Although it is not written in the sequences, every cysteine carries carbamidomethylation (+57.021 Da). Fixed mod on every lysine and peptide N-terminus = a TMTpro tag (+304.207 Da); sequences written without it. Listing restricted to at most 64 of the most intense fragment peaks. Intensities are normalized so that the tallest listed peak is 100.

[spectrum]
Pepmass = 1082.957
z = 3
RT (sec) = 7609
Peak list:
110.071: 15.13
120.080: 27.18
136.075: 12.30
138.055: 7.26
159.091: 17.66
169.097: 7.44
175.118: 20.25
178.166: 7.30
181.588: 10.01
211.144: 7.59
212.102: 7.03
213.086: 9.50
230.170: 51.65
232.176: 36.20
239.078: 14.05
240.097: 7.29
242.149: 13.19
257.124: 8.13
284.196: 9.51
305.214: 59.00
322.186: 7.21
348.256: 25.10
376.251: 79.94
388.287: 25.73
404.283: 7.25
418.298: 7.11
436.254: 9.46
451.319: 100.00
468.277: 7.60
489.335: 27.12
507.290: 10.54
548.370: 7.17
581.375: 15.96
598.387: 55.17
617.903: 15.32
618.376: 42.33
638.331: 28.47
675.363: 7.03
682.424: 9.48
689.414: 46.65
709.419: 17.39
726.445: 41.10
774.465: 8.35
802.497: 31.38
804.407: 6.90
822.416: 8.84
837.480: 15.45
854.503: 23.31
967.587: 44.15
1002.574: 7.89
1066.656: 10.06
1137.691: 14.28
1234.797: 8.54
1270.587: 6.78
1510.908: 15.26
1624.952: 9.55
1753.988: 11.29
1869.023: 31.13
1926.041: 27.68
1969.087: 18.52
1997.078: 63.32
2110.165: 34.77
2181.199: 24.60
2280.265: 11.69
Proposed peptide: AIEALKEFNEDGALAVLQQFK
Confidence in the match: 0.99
Lower-ranked matches: none in contention
Bonds covered: 20 of 20 | From protein: Heterogeneous nuclear ribonucleoprotein Q (Syncrip, Q7TMK9) | Residues whose order the peaks leave open: none
Annotated peaks: y1 451.319 | b1 376.251 | b13 1997.078 | cleaved tag 305.214 | y2 598.387 | b4 689.414 | y5 967.587 | b3 618.376 | y3 726.445 | b14 2110.165 | b5 802.497 | b11 1869.023 | b12 1926.041 | immonium F 120.080 | b2 489.335 | a1 348.256 | b15 2181.199 | y4 854.503 | a13 1969.087 | y3-NH3 709.419 | y4-NH3 837.480 | b6 2+ 617.903 | b8 1510.908 | y7 1137.691 | internal LQ 242.149 | b16 2280.265 | b10 1753.988 | y6 1066.656 | b9 1624.952 | internal LAV 284.196 | b7 2+ 682.424 | b6 1234.797 | internal QQ 257.124

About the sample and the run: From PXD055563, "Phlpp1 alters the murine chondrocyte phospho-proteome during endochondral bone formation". Material from Mus musculus was analysed. Sample details: material: chondrocytes; extract: total protein (unenriched); fraction: 01. Enzymatic digestion was performed using trypsin. The experiment used Orbitrap Fusion Lumos as its mass spectrometer.